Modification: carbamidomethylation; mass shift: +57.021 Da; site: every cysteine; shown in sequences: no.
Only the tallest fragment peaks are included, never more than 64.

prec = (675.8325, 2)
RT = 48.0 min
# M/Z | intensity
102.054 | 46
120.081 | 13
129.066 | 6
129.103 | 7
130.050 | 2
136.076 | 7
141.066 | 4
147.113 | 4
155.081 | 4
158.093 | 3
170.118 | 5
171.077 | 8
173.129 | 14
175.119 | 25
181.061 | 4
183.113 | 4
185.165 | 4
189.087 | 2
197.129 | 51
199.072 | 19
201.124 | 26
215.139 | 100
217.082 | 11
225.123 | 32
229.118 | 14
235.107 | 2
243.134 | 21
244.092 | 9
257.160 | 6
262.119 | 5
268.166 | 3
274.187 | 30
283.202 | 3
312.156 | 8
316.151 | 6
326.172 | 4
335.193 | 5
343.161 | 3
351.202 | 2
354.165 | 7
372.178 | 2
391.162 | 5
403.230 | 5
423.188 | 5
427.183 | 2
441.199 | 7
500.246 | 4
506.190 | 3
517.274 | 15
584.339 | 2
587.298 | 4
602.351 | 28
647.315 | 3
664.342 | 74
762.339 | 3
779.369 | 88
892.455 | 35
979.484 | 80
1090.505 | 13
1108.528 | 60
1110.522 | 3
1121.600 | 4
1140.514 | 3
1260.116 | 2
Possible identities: {"ELESLDFNEVR": "99%"}
Modified residues: none | Molecular formula: C58H91N15O22 | Backbone bonds with an ion: 9 of 10 | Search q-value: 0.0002 | Observed mass: 1349.650 Da | Order taken from the database: E1-L2
Interpreted peaks: 102.054 is a1+; 120.081 is immonium F; 158.093 is y1-NH3+; 173.129 is internal SL-CO; 175.119 is y1+; 183.113 is internal SL-H2O; 189.087 is internal ES-CO; 199.072 is internal ES-H2O; 201.124 is internal SL; 215.139 is a2+; 217.082 is internal ES; 225.123 is b2-H2O+; 229.118 is internal LD; 243.134 is b2+; 244.092 is internal NE; 257.160 is y2-NH3+; 262.119 is internal FN; 274.187 is y2+; 316.151 is internal SLD; 343.161 is internal NEV; 354.165 is b3-H2O+; 372.178 is b3+; 391.162 is internal FNE; 403.230 is y3+; 441.199 is b4-H2O+; 500.246 is y4-NH3+; 506.190 is internal DFNE; 517.274 is y4+; 647.315 is y5-NH3+; 664.342 is y5+; 762.339 is y6-NH3+; 779.369 is y6+; 892.455 is y7+; 979.484 is y8+; 1108.528 is y9+

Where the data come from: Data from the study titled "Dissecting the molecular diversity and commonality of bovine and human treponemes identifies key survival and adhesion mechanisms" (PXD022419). The peptides come from proteins digested with trypsin. Mass spectrometer: Q Exactive.